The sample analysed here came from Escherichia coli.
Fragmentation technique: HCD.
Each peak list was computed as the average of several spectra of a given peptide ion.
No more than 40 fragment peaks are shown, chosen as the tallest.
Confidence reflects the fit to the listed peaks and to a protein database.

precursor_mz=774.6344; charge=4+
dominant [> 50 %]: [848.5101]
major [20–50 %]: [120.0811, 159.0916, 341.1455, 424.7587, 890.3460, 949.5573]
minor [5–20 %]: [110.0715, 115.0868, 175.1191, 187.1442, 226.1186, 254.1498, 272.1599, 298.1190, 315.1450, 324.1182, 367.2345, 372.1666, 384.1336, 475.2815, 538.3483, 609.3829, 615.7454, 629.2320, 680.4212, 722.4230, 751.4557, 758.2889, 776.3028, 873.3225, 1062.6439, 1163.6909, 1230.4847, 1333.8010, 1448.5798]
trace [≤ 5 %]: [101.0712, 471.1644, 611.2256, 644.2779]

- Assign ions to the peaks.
  101.0712 Imm-Q, 110.0715 Imm-H, 120.0811 Imm-F, 159.0916 Imm-W, 175.1191 y1, 226.1186 int. PQ, 254.1498 int. GLT-H2O, 272.1599 int. GLT, 315.1450 int. WQ, 341.1455 int. PQD, 372.1666 int. WQG, 384.1336 b3, 424.7587 y8 2+, 471.1644 b4, 475.2815 y9 2+, 538.3483 y4, 609.3829 y5, 611.2256 b6-H2O, 615.7454 b11 2+, 629.2320 b6, 680.4212 y6, 722.4230 y14-H2O 2+, 751.4557 y7, 758.2889 b7-H2O, 776.3028 b7, 848.5101 y8, 873.3225 b8-NH3, 890.3460 b8, 949.5573 y9, 1062.6439 y10, 1163.6909 y11, 1230.4847 b11, 1333.8010 y13, 1448.5798 b13

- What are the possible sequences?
  1) DMHSGTFNPQDFAWQGLTLTPAAAIHIR: secure

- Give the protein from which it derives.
  Iron-sulfur cluster assembly protein SufA (sufA, P77667), residues 2 to 29.

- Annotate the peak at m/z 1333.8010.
  The peak at m/z 1333.8010 belongs to y13, i.e. the last 13 residues (GLTLTPAAAIHIR), charge 1+.

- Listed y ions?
  y1, y4, y5, y6, y7, y8, y9, y10, y11 and y13.